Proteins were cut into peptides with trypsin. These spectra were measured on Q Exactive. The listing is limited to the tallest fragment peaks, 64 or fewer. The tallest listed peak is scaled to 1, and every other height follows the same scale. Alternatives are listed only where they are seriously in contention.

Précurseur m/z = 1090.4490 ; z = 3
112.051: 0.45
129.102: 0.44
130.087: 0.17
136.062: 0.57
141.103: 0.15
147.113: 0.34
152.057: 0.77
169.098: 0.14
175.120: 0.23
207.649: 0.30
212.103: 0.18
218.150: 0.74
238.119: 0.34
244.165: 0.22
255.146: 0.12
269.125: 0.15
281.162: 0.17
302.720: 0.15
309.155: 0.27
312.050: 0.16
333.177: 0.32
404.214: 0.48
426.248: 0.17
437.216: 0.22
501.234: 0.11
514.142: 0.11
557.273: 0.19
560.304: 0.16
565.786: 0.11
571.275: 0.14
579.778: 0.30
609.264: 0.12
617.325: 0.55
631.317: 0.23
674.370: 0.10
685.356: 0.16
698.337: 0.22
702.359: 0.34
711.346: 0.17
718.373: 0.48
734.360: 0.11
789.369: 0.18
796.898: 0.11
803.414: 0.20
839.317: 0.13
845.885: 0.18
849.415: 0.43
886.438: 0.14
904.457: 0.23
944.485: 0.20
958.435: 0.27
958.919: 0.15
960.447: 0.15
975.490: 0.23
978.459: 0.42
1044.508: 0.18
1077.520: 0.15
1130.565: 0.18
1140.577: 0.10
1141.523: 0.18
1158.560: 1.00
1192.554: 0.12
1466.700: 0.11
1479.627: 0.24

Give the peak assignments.
147.113 y1 +K | 218.150 y2 +A | 333.177 y3 +D | 404.214 y4 +A | 560.304 y6 +GV | 617.325 y7 +G | 718.373 y8 +T | 849.415 y9 +M | 978.459 y10 +E | 1077.520 y11 +V | 1192.554 y12 +D | 1479.627 y15 +GDD | 169.098 b2 +AP | 426.248 b4 +TR | 702.359 b6 +FE | 904.457 b8 +TT | 975.490 b9 +A | 129.102 y1-H2O | 130.087 y1-NH3 | 960.447 y10-H2O | 886.438 b8-H2O | 1044.508 b10-H3PO4 | 1158.560 b11-H3PO4 | 579.778 b11-H3PO4++ | 141.103 a2 | 212.103 NP internal | 631.317 PTRFE internal

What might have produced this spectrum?
APTRFETTAS(+79.97)NPAS(+79.97)AQGDDDVEMTGGVADAK - 98%

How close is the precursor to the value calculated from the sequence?
The mass error is -0.5 ppm, as the calculated m/z is 1090.4496.